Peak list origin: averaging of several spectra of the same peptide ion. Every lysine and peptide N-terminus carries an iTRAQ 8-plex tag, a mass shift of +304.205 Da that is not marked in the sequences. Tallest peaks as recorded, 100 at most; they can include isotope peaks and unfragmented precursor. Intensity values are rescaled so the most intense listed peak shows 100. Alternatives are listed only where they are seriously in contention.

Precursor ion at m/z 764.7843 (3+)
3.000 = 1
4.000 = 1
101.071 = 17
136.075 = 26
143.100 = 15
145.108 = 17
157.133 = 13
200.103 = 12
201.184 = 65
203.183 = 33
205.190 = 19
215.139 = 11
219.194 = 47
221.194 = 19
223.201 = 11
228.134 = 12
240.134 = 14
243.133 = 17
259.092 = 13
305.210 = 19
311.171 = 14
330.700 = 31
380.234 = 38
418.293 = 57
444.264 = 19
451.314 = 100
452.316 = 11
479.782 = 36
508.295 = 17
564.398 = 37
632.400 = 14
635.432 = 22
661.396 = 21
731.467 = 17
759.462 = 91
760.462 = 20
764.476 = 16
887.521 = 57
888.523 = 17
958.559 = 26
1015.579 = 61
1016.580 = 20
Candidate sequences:
- LNQVQAGLSALEEALK, 0.99
Mods: only the fixed ones | Formula: C87[13C]14H174N26[15N]2O31 | Calculated mass: 2291.3310 Da | Intensity explained: 58% | Source protein: Protein MET1, chloroplastic (MET1, Q94BS2)
Peak identities: 451.314 [y1], 564.398 [y2], 635.432 [y3], 418.293 [b1], 759.462 [b4], 887.521 [b5], 958.559 [b6], 1015.579 [b7], 632.400 [a3], 731.467 [a4], 200.103 [QA internal], 215.139 [LE-CO internal], 228.134 [QV internal], 243.133 [LE internal], 259.092 [EE internal], 101.071 [immonium Q], 305.210 [whole tag], 452.316 [y1 iso1], 760.462 [b4 iso1], 888.523 [b5 iso1], 1016.580 [b7 iso1]

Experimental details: Material from Arabidopsis thaliana was analysed. Spectra were acquired by HCD fragmentation.